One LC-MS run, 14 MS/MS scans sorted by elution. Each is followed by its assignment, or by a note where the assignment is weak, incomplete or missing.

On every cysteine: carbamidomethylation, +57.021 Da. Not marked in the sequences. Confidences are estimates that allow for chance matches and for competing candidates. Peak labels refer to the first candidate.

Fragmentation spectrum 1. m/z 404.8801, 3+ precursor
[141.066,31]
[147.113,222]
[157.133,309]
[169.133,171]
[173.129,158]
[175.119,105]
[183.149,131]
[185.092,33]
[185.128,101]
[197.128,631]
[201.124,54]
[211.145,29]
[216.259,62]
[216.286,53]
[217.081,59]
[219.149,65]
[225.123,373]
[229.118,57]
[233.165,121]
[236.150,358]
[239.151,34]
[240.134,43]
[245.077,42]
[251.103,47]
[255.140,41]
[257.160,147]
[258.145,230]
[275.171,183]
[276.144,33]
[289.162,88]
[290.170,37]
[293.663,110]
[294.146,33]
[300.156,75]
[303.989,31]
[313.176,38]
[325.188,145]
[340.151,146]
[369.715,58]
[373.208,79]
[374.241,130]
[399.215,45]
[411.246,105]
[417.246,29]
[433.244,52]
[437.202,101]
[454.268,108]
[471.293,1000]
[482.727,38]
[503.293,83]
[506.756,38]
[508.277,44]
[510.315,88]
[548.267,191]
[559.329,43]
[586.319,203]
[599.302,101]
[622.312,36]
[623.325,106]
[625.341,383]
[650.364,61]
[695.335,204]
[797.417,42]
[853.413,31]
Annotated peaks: 147.113: y1+; 173.129: a2+; 201.124: b2+; 399.215: y7++; 506.756: y9++; 797.417: y7+
Candidates:
1) SLSQHVEAVDK (confidence 80%)

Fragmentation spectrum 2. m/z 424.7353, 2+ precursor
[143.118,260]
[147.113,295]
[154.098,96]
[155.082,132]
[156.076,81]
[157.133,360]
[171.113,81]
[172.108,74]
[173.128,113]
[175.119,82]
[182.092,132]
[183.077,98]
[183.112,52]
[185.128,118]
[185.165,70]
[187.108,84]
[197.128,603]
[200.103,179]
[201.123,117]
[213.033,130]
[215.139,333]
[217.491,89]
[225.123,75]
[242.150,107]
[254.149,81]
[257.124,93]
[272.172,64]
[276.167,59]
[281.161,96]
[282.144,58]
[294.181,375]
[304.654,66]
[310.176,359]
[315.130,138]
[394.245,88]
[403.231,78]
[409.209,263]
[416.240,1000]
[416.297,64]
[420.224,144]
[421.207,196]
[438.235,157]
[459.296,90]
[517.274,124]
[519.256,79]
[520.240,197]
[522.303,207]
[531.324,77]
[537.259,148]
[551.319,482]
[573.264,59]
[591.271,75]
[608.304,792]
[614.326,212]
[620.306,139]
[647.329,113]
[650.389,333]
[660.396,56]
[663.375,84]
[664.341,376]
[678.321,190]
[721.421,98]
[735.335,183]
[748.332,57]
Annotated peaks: 147.113: y1+; 157.133: a2+; 185.128: b2+; 403.231: y4+; 517.274: y5+; 664.341: y6+
Candidates:
1) ALFNGAQK (confidence 90%)
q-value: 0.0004

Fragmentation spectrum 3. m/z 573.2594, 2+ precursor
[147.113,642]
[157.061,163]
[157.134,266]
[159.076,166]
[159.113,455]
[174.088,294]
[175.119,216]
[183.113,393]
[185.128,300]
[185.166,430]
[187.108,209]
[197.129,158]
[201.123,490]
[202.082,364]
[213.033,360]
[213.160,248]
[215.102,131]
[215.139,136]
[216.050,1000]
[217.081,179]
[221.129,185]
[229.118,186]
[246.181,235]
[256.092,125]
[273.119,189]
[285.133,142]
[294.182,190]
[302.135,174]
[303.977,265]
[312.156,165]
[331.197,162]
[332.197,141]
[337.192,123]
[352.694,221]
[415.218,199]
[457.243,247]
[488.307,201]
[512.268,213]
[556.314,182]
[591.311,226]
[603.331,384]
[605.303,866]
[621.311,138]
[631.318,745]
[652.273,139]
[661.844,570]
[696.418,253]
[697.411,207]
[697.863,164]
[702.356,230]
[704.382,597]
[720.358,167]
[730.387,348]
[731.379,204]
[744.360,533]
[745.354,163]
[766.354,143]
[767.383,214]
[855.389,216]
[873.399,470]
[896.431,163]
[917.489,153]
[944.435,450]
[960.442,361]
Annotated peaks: 147.113: y1+; 174.088: a2+; 202.082: b2+; 256.092: b3-NH3+; 273.119: b3+; 294.182: y2+; 457.243: y3+; 744.360: y6+; 855.389: y7-H2O+; 873.399: y7+; 944.435: y8+
Candidates:
1) NSAEGTEYFK (confidence 99%)
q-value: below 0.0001
Likely co-fragmented peptide: VDSLVGSGPASR/2 at m/z 572.80, with 175.119: y1+; 215.102: b2+; 302.135: b3+; 415.218: b4+; 631.318: y7+; 730.387: y8+

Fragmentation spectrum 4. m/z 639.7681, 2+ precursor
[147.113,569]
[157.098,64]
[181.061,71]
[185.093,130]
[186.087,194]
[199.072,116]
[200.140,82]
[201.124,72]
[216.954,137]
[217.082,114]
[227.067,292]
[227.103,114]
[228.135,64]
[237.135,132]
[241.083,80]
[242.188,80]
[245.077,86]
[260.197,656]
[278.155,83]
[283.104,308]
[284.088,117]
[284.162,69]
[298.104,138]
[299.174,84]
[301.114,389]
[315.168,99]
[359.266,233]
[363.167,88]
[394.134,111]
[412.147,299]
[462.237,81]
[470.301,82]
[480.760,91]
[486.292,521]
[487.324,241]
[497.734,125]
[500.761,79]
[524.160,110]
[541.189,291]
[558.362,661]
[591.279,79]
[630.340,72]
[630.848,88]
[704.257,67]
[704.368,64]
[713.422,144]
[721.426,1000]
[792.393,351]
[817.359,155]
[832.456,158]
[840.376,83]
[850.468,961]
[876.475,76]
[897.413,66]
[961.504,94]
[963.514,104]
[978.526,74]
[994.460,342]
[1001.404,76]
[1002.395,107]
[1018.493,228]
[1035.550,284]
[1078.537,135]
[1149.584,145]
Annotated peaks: 147.113: y1+; 278.155: y2+; 897.413: y7+; 1001.404: b8+
Candidates:
1) HDEEDFVEMK (confidence 90%)
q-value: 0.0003
Likely co-fragmented peptide: KADSYGAVPELK/2 at m/z 639.34, with 200.140: b2+; 260.197: y2+; 315.168: b3+; 486.292: y4+; 713.422: y7+; 792.393: b8+; 963.514: y9+; 1078.537: y10+; 1149.584: y11+

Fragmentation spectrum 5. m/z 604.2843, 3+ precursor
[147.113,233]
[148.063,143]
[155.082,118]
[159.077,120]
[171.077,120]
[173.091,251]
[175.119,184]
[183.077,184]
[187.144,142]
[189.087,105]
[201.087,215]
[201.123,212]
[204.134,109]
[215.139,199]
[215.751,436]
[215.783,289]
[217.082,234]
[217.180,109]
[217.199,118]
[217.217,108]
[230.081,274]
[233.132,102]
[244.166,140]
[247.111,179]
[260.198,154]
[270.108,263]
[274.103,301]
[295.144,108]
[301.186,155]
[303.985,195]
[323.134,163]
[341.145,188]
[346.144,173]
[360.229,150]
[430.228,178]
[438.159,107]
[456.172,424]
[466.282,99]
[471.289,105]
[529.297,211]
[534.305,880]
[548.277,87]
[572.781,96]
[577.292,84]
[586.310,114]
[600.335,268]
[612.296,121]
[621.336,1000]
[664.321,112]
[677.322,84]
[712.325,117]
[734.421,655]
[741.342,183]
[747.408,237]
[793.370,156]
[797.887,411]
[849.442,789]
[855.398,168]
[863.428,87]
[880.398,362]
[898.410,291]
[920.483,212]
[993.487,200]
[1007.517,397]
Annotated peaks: 147.113: y1+; 189.087: a2+; 204.134: y2+; 217.082: b2+; 612.296: y10++; 741.342: y12++; 797.887: y13++; 855.398: y14++
Candidates:
1) TDLEEEREVTFEEGK (confidence 90%)
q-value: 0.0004

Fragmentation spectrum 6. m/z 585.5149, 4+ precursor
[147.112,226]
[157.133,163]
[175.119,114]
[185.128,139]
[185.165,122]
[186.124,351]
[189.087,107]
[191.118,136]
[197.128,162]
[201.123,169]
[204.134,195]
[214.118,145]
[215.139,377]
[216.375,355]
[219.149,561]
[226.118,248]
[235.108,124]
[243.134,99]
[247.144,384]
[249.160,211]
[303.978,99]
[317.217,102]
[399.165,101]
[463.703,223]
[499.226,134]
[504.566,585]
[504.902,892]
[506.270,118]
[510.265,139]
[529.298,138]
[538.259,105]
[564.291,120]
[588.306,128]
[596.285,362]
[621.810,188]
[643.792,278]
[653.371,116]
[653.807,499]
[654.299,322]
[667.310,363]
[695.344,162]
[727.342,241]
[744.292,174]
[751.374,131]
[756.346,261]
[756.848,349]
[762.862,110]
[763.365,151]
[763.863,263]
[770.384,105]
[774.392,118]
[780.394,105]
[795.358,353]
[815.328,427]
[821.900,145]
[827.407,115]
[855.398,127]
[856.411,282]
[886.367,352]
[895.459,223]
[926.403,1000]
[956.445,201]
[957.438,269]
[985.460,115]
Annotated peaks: 147.112: y1+; 186.124: y2-H2O+; 204.134: y2+; 317.217: y3+; 399.165: b8-H2O++; 510.265: y9++; 564.291: y11-CH4SO++; 596.285: y11++; 621.810: y12-CH4SO++; 653.807: y12++; 695.344: y13-CH4SO++; 727.342: y13++; 744.292: b7+; 762.862: y14++; 763.365: y14++ M+1; 763.863: y14++ M+2; 815.328: b8+; 886.367: b9+
Candidates:
1) TGEHDFGAAFDGDGDRNM(+15.99)ILGK (confidence 90%)
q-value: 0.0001

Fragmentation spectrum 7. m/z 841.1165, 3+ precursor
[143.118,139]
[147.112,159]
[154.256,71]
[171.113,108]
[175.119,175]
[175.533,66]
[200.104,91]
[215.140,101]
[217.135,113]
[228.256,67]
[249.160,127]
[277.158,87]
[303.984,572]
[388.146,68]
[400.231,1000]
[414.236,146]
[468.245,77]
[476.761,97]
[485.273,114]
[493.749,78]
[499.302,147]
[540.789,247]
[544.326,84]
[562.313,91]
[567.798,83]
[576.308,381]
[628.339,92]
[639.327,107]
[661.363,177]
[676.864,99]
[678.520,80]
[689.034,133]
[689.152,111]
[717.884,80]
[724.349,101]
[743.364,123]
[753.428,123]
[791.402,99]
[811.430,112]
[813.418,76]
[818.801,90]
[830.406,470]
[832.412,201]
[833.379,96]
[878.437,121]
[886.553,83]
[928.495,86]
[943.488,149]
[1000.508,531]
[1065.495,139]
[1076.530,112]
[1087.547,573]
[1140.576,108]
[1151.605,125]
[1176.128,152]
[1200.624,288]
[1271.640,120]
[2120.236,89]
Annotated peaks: 143.118: a2+; 171.113: b2+; 175.119: y1+; 200.104: internal-QA; 400.231: y3+; 414.236: internal-PSTK; 468.245: internal-PEIQ; 499.302: y4+; 628.339: y5+; 661.363: b13++; 743.364: y6+; 791.402: y15-NH3++; 830.406: y7+; 943.488: y8+; 1000.508: y9+; 1087.547: y10+; 1176.128: y22++; 1200.624: y11+; 1271.640: y12+
Candidates:
1) AVPSTKPEIQAQALSGLSDEVPQR (confidence 99%)
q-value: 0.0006

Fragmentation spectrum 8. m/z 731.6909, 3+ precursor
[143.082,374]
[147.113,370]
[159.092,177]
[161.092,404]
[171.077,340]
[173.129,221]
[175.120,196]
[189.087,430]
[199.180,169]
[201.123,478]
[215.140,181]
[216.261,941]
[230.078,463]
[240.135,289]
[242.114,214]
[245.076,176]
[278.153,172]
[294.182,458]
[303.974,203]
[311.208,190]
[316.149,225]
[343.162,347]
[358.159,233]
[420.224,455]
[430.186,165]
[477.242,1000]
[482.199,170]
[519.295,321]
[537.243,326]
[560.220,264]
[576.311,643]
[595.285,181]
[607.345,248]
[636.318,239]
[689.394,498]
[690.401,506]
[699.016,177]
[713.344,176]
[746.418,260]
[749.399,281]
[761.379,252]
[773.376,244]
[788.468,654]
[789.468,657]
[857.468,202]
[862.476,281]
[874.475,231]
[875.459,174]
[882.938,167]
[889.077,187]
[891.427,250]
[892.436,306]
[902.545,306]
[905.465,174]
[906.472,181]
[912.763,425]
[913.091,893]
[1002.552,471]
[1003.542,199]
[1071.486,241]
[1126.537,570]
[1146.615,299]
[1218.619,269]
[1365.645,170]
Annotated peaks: 147.113: y1+; 230.078: b2+; 278.153: y2+; 343.162: b3+; 420.224: y4+; 430.186: b4+; 519.295: y5+; 746.418: y7+; 857.468: y8-NH3+; 874.475: y8+; 1002.552: y10+; 1218.619: y12+; 1365.645: y13+
Candidates:
1) NDLSPTTVM(+15.99)SEGAQNIVAAMK (confidence 99%)
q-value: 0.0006
Likely co-fragmented peptide: SDIDEIVLVGGSTR/2 at m/z 730.88, with 175.120: y1+; 316.149: b3+; 477.242: y5+; 560.220: b5+; 576.311: y6+; 689.394: y7+

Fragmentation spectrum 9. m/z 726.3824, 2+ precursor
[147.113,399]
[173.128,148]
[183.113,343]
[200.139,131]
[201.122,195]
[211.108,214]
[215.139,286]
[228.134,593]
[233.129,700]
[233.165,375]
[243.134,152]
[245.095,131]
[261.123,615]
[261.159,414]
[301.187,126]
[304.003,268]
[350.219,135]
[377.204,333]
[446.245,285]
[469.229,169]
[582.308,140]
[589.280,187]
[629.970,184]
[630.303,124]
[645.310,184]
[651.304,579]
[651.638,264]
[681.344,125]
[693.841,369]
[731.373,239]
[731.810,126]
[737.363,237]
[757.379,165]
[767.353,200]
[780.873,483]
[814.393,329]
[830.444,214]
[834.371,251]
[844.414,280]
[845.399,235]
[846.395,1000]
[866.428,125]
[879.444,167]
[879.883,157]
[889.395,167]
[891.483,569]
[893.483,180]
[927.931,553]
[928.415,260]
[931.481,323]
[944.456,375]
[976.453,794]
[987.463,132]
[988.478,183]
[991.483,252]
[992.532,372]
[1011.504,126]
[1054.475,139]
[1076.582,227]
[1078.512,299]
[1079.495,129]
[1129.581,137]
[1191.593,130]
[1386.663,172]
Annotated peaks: 147.113: y1+; 233.165: a2+; 261.159: b2+; 757.379: y7+; 844.414: y8+; 991.483: y9+; 1078.512: y10+; 1191.593: b11+
Candidates:
1) LFLSFSGPDVQNK (confidence 90%)
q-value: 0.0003
Likely co-fragmented peptide: INPYMSSPCHIEM(+15.99)ILTEK/3 at m/z 727.02, with 228.134: b2+; 377.204: y3+; 879.444: y7+; 992.532: y8+; 1386.663: y11+

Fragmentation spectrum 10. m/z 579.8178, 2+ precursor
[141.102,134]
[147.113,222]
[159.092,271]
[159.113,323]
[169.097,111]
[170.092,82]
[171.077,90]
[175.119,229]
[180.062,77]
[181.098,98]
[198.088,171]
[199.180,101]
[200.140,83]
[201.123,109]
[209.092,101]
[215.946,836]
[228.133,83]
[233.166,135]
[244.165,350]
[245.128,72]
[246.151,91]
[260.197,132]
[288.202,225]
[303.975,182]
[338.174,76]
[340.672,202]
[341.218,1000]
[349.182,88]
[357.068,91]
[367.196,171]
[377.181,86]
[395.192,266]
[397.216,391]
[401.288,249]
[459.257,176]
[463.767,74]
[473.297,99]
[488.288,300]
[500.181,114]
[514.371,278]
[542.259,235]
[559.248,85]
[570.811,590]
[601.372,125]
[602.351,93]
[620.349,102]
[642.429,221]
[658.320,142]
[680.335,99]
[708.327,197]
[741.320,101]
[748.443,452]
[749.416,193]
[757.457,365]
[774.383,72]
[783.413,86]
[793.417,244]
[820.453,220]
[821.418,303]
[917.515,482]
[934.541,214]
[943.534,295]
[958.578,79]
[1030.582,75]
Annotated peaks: 159.092: imm(W); 175.119: y1+; 198.088: b2-H2O+; 288.202: y2+; 401.288: y3+; 500.181: b4-NH3+; 514.371: y4+; 570.811: precursor-H2O++; 642.429: y5+; 741.320: b6-NH3+; 757.457: y6+; 943.534: y7+
Candidates:
1) QSWDQLLLR (confidence 99%)
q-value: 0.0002

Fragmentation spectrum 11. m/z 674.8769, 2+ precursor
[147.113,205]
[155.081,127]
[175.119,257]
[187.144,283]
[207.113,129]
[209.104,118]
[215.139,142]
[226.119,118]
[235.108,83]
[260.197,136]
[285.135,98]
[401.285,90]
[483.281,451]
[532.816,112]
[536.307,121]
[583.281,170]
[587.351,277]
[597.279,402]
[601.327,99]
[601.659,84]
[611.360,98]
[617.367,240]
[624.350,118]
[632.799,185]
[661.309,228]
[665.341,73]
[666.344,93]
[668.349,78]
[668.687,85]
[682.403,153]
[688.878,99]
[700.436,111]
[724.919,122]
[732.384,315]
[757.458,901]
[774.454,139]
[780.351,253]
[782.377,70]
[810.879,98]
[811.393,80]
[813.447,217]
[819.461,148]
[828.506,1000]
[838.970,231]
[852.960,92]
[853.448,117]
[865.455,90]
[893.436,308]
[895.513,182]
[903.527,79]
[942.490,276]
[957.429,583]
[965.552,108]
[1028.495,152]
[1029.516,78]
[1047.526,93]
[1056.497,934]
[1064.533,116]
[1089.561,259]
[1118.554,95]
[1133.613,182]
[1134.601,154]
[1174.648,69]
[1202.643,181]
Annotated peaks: 147.113: y1+; 260.197: y2+; 536.307: y4+; 617.367: y10++; 813.447: b7+; 942.490: b8+; 1089.561: b9+; 1174.648: a10+; 1202.643: b10+
Candidates:
1) DRLVTLDEFLK (confidence 90%)
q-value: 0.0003

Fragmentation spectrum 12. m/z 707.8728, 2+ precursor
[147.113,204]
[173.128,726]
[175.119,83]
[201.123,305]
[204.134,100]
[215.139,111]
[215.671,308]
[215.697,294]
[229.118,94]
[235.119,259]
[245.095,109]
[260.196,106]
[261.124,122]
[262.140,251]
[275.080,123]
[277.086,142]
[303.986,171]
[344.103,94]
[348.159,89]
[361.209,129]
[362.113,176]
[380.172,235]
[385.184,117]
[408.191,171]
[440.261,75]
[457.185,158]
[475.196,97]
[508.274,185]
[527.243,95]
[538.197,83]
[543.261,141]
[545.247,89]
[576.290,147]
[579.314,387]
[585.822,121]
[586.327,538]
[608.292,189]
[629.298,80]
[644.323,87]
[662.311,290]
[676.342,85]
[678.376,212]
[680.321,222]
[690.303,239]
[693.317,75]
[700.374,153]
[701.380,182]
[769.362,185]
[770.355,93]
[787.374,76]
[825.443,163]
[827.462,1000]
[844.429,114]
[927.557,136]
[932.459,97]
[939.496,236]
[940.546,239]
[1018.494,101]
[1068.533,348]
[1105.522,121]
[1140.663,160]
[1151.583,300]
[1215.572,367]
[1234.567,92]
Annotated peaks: 175.119: y1+; 275.080: b2+; 344.103: b3-H2O+; 362.113: b3+; 457.185: b4-H2O+; 475.196: b4+; 827.462: y7+; 940.546: y8+; 1140.663: y10+
Candidates:
1) CNSLLPLDDIVR (confidence 90%)
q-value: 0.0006
Likely co-fragmented peptide: TVM(+15.99)ENFVAFVDK/2 at m/z 708.35, with 147.113: y1+; 201.123: b2+; 262.140: y2+; 348.159: b3+; 361.209: y3+; 508.274: y4+; 579.314: y5+; 939.496: y8+; 1068.533: y9+; 1215.572: y10+

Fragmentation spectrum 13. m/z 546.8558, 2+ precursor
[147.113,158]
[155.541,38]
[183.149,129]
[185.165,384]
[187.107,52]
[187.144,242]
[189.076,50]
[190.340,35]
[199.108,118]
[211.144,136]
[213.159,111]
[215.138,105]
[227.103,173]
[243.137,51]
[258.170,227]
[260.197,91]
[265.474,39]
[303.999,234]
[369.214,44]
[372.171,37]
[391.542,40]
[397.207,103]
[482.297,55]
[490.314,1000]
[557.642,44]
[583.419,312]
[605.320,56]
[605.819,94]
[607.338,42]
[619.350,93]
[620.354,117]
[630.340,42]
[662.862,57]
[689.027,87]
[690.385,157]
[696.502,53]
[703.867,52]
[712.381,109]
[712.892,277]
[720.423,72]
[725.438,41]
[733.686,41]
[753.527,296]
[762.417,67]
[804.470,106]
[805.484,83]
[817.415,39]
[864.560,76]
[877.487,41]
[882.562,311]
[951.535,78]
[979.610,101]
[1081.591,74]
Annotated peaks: 147.113: y1+; 183.149: a2+; 199.108: internal-PE-CO; 211.144: b2+; 227.103: internal-PE; 260.197: y2+; 369.214: a4+; 397.207: b4+; 490.314: y9++; 583.419: y5+; 607.338: b6+; 696.502: y6+; 720.423: b7+; 753.527: y7+; 864.560: y8-H2O+; 882.562: y8+; 979.610: y9+
Candidates:
1) LPEGIPLLLK (confidence 99%)
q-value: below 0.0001

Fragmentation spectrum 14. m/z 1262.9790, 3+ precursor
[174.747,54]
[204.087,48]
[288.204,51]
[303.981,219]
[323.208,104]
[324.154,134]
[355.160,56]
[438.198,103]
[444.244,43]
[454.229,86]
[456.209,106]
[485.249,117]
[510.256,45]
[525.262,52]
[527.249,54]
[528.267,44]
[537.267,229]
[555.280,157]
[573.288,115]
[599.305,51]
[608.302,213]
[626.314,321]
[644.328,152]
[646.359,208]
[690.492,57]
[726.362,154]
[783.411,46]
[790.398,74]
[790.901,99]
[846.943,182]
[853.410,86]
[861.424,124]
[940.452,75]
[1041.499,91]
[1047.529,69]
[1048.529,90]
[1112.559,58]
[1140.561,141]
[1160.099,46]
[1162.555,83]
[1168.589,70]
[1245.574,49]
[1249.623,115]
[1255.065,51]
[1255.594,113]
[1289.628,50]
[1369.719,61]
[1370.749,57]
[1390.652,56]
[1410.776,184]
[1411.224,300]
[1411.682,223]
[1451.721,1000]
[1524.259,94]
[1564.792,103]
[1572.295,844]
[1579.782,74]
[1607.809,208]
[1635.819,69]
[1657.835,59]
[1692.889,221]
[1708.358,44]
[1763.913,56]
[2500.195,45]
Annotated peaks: 323.208: internal-PPK; 324.154: internal-PPE; 355.160: b4-H2O+; 456.209: b5-H2O+; 485.249: y3+; 555.280: b6-H2O+; 573.288: b6+; 599.305: internal-PVDVTS; 626.314: b7-H2O+; 644.328: b7+; 646.359: internal-PPEPPK; 726.362: y13++; 853.410: y7+; 940.452: y8+; 1041.499: y9+; 1140.561: y10+; 1160.099: b22-NH3++; 1168.589: b22++; 1249.623: y22++; 1255.594: y11+; 1369.719: b14-NH3+; 1451.721: y13+; 1564.792: y14+; 1572.295: y28++; 1607.809: y29++; 1635.819: y15+
Candidates:
1) EAATTVAPPEPPKPPPQEQWAIPVDVTSPVGDFYR (confidence 90%)
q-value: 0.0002

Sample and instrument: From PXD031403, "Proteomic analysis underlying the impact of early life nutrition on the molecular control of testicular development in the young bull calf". The sample was prepared from Bos taurus. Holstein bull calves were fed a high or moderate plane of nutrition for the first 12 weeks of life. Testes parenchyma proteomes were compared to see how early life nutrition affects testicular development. The proteins were cleaved with trypsin. Fragmentation was carried out by HCD, with Q Exactive as the instrument.